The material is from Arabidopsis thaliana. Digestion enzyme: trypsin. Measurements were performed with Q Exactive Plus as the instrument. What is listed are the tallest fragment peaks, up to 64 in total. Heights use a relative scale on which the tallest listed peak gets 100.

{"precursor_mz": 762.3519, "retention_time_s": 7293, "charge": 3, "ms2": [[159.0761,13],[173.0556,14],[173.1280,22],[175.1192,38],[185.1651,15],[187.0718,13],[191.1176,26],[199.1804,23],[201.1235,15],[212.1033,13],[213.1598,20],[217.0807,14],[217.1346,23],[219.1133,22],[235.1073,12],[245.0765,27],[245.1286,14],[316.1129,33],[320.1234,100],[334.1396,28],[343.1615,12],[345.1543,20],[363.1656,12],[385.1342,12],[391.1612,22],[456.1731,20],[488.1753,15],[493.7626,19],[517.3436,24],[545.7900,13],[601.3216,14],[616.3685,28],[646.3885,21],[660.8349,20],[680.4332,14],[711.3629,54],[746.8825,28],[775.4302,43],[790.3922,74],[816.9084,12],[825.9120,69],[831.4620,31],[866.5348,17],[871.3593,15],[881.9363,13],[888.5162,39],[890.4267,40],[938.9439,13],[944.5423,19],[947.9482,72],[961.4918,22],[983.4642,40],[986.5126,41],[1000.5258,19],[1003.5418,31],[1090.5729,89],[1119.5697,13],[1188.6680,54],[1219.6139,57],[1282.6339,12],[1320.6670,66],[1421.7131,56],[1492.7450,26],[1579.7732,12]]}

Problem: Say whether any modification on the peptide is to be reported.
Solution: No, none to report.

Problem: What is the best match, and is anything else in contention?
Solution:
#1 GDFADEASATTESDIEETLKR, 99%

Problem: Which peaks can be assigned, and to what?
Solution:
* 175.1192 = y1
* 517.3436 = y4
* 646.3885 = y5
* 775.4302 = y6
* 888.5162 = y7
* 1003.5418 = y8
* 1090.5729 = y9
* 545.7900 = y9++
* 1219.6139 = y10
* 1320.6670 = y11
* 660.8349 = y11++
* 1421.7131 = y12
* 711.3629 = y12++
* 1492.7450 = y13
* 746.8825 = y13++
* 1579.7732 = y14
* 790.3922 = y14++
* 825.9120 = y15++
* 890.4267 = y16++
* 947.9482 = y17++
* 983.4642 = y18++
* 173.0556 = b2
* 320.1234 = b3
* 391.1612 = b4
* 986.5126 = y8-NH3
* 493.7626 = y8-NH3++
* 816.9084 = y15-H2O++
* 938.9439 = y17-H2O++
* 488.1753 = b5-H2O
* 363.1656 = a4
* 159.0761 = int AS
* 187.0718 = int AD
* 191.1176 = int FA-CO
* 217.0807 = int ES
* 219.1133 = int FA
* 245.0765 = int DE
* 316.1129 = int ADE
* 334.1396 = int DFA

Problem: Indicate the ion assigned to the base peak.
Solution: The annotation at m/z 320.1234 is b3, which stands for the first 3 residues (GDF), charge 1+.

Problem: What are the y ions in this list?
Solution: y1, y4, y5, y6, y7, y8, y9, y10, y11, y12, y13, y14, y15, y16, y17 and y18.